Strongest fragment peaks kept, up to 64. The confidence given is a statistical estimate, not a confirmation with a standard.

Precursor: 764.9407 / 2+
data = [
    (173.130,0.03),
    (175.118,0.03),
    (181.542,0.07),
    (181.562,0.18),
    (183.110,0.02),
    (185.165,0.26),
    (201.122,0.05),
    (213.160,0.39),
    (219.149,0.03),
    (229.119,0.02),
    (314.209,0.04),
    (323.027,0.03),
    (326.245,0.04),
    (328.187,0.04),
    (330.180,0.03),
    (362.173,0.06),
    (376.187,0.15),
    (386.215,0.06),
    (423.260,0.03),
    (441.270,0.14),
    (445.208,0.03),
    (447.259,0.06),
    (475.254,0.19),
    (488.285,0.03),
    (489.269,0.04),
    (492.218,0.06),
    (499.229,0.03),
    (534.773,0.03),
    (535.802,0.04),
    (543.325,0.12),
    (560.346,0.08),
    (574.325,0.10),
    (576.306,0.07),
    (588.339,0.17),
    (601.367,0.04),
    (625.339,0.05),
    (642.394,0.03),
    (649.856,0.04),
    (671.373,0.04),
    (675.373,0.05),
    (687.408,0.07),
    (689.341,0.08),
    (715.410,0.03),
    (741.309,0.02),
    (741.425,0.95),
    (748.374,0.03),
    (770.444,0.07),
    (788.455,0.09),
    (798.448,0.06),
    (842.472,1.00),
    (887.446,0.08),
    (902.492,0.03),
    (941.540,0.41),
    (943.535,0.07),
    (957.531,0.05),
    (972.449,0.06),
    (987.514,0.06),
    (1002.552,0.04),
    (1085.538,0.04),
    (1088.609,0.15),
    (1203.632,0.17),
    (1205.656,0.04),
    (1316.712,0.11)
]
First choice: LVLDFVTPTPLGTR [confident, 99%]
PTMs: none
Molecular formula: C71H117N17O20
Monoisotopic mass: 1527.8661 Da
Error: +0.5 ppm
Matched intensity: 73%
Bonds covered: 8 of 13
Organism: Mus musculus
Observed mass: 1527.867 Da
Peptide ends: one end was not made by the enzyme
Ion assignments:
173.130 internal-VT-CO
175.118 y1
185.165 a2
201.122 internal-VT
213.160 b2
229.119 internal-LD
326.245 b3
328.187 internal-VLD
362.173 internal-DFV
376.187 internal-LDF
423.260 b4-H2O
441.270 b4
475.254 internal-VLDF
535.802 y10-H2O²⁺
543.325 y5
560.346 a5
588.339 b5
649.856 y12-H2O²⁺
687.408 b6
741.425 y7
770.444 b7-H2O
788.455 b7
842.472 y8
941.540 y9
1088.609 y10
1203.632 y11
1316.712 y12

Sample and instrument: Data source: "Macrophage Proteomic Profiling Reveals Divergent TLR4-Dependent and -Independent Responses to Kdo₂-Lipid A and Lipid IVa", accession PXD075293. Species of origin: Mus musculus. Immortalized mouse bone-marrow-derived macrophages were stimulated with hexa-acylated Kdo2-lipid A or tetra-acylated lipid IVa extracellularly, by transfection, or by Pam3CSK4 priming followed by transfection (non-canonical inflammasome stimulation), and profiled by label-free proteomics. These runs are a pilot comparing acyloxyacyl hydrolase (AOAH) knockout and wild-type macrophages under double stimulation with Kdo2-lipid A. Sample details: strain: immortalized bone-marrow-derived macrophages (iBMDM); material: cells; genotype: wild type; treatment: Pam3CSK4 priming then transfected Kdo2-lipid A (double stimulation); time: 6 h priming then 24 h transfection. Protease used: trypsin. The spectra come from LTQ Orbitrap Elite, and fragmentation was by HCD.